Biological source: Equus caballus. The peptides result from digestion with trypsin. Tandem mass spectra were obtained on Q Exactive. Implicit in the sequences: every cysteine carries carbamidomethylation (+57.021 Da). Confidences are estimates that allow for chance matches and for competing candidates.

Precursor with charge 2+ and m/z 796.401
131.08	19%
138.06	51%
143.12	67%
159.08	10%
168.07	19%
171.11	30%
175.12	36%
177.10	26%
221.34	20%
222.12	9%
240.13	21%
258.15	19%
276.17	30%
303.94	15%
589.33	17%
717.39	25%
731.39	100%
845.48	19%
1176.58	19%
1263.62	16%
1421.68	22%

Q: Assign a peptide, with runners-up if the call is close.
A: AVSASDSEKQALETR, confident

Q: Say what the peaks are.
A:
175.12 → y1
276.17 → y2
589.33 → y5
717.39 → y6
845.48 → y7
1176.58 → y10
1263.62 → y11
1421.68 → y13
171.11 → b2
258.15 → b3
240.13 → b3-18
143.12 → a2
131.08 → int. SA-28
159.08 → int. SA

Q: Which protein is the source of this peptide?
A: Inter-alpha-trypsin inhibitor heavy chain 4 (ITIH4, A0A3Q2H3F6), residues 636 to 650.